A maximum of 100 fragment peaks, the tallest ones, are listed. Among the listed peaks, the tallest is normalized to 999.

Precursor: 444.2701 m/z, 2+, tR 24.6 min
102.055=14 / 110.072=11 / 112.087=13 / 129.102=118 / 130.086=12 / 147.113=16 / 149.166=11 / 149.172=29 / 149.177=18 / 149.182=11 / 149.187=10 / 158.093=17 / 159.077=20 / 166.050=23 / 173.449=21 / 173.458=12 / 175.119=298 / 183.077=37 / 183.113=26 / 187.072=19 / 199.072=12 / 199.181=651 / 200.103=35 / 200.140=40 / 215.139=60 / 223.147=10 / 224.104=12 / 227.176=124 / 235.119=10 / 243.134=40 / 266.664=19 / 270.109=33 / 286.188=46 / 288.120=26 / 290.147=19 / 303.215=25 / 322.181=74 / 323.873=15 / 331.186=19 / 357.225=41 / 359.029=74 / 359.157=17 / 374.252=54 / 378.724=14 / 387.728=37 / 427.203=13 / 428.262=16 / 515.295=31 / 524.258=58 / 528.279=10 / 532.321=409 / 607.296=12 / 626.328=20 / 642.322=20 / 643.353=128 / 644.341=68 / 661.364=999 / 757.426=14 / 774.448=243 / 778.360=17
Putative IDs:
- IIESAAKR (prob. 0.99)
Bond coverage: 7 of 7; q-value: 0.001; Protein match: Beta-ketoacyl-[acyl-carrier-protein] synthase III (fabH, Q8RGX7); Observed mass: 886.526 Da; Stretches of unproven order: none
Ions assigned: 175.119 y1 +R; 303.215 y2 +K; 374.252 y3 +A; 223.147 y4²⁺ +A; 532.321 y5 +S; 266.664 y5²⁺; 661.364 y6 +E; 331.186 y6²⁺; 774.448 y7 +I; 387.728 y7²⁺; 227.176 b2 +II; 158.093 y1-NH3; 286.188 y2-NH3; 357.225 y3-NH3; 428.262 y4-NH3; 515.295 y5-NH3; 643.353 y6-H2O; 644.341 y6-NH3; 322.181 y6-H2O²⁺; 757.426 y7-NH3; 378.724 y7-H2O²⁺; 199.181 a2; 159.077 internal SA; 200.140 internal AK; 215.139 internal IE-CO; 243.134 internal IE; 270.109 internal ESA-H2O; 288.120 internal ESA; 359.157 internal ESAA; 102.055 Imm-E; 112.087 Imm-R-NH3

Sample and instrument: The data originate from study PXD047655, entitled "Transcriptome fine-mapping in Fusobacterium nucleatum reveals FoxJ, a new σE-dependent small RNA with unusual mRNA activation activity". Species: Fusobacterium nucleatum subsp. nucleatum ATCC 23726. Sample details: strain: ATCC 23726; material: cells; genome: NZ_CP028109.1. Protein digestion was performed with trypsin. The fragmentation method was HCD, and the measurements were made on Orbitrap Fusion.